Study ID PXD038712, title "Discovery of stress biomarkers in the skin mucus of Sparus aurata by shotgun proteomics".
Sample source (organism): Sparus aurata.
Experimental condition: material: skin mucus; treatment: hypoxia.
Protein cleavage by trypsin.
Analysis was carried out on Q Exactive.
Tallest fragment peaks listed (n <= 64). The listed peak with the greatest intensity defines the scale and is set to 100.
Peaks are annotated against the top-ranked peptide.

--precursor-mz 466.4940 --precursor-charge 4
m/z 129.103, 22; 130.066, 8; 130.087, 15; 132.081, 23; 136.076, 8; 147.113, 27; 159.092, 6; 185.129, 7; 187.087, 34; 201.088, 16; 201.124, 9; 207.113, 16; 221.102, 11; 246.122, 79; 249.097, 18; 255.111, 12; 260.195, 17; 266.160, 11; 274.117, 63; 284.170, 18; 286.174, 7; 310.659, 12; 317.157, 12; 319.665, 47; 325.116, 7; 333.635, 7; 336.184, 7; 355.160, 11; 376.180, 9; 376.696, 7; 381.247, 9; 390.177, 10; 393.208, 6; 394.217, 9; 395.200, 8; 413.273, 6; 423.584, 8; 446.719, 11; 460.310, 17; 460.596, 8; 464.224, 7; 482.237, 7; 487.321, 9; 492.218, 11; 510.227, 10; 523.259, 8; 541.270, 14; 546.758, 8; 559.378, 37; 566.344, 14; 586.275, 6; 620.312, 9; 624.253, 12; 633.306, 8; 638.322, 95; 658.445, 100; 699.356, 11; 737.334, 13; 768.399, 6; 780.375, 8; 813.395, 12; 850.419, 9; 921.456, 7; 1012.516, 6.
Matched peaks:
* 147.113 = y(1)
* 284.170 = y(2)
* 541.270 = y(4)
* 638.322 = y(5)
* 319.665 = y(5) 2+
* 813.395 = b(7)
* 129.103 = y(1)-H2O
* 130.087 = y(1)-NH3
* 266.160 = y(2)-H2O
* 394.217 = y(3)-H2O
* 395.200 = y(3)-NH3
* 523.259 = y(4)-H2O
* 620.312 = y(5)-H2O
* 310.659 = y(5)-H2O 2+
* 355.160 = internal-PEQ
* 492.218 = internal-PEQH
* 586.275 = internal-PFFHG
* 699.356 = internal-PFFHGI
Interpretation: NPFFHGIIAEVPEQHK
Match confidence: 0.90
PTMs: none; Molecular formula: C87H127N23O23; Calculated monoisotopic mass: 1861.9475 Da; Mass error: -0.3 ppm; Share of listed intensity explained: 32%; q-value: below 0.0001; Taxon: Sparus aurata; Neutral mass: 1861.947 Da